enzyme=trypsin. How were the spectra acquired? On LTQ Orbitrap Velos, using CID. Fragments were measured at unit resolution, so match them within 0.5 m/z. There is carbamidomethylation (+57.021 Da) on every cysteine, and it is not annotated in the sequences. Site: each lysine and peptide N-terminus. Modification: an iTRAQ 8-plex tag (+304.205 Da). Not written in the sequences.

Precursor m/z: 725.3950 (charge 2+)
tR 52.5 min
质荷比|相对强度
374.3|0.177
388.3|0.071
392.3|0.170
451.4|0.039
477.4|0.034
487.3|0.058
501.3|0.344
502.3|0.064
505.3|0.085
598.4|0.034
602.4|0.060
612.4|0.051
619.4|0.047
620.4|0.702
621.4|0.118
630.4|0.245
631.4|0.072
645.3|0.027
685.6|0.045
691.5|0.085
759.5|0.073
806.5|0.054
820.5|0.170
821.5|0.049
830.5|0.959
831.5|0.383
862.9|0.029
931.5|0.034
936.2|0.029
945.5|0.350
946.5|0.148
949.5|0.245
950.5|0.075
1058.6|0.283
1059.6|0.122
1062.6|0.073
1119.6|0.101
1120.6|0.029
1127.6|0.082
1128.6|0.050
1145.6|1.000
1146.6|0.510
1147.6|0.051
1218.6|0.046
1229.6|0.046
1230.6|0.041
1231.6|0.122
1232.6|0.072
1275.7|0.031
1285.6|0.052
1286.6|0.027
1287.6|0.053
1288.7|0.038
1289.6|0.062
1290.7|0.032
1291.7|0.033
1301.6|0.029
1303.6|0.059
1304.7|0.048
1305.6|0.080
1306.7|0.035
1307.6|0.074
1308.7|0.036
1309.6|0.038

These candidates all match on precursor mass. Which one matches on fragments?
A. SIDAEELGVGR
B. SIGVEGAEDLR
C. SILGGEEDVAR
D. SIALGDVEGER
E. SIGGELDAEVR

A, which is SIDAEELGVGR.

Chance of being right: 99%
Explained peaks:
388.3 → y4
392.3 → b1
477.4 → a2
487.3 → b2-H2O
501.3 → y5
502.3 → y5 isotope
505.3 → b2
602.4 → b3-H2O
612.4 → y6-H2O
620.4 → b3
621.4 → b3 isotope
630.4 → y6
631.4 → y6 isotope
691.5 → b4
759.5 → y7
820.5 → b5
821.5 → b5 isotope
830.5 → y8
831.5 → y8 isotope
931.5 → b6-H2O
945.5 → y9
946.5 → y9 isotope
949.5 → b6
950.5 → b6 isotope
1058.6 → y10
1059.6 → y10 isotope
1062.6 → b7
1119.6 → b8
1120.6 → b8 isotope
1218.6 → b9
1275.7 → b10